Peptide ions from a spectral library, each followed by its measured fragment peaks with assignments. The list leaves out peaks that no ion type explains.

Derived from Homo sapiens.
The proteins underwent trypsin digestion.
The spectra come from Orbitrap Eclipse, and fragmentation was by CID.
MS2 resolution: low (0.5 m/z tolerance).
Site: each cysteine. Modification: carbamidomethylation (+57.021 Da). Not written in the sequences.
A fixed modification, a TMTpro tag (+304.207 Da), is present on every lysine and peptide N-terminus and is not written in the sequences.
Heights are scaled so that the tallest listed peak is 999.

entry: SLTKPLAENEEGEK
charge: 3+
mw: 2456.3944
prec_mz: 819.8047
ions:
  - [451.3, 473, "y1"]
  - [520.0, 762, "b4 2+"]
  - [625.0, 535, "b6 2+"]
  - [637.4, 551, "y3"]
  - [638.4, 198, "y3 13C"]
  - [660.5, 753, "b7 2+"]
  - [710.6, 205, "y10 2+"]
  - [725.1, 772, "b8 2+"]
  - [766.5, 451, "y4"]
  - [767.6, 171, "y4 13C"]
  - [781.9, 281, "b9 2+"]
  - [846.6, 577, "b10 2+"]
  - [895.5, 233, "y5"]
  - [911.3, 999, "b11 2+"]
  - [926.8, 178, "y11 2+"]
  - [1004.3, 608, "b13 2+"]
  - [1009.5, 423, "y6"]
  - [1010.5, 190, "y6 13C"]
  - [1033.7, 203, "y13 2+"]
  - [1038.7, 383, "b4"]
  - [1039.7, 224, "b4 13C"]
  - [1138.5, 222, "y7"]
  - [1209.6, 257, "y8"]
  - [1419.7, 411, "y10"]
  - [1420.7, 335, "y10 13C"]
Match probability: 99%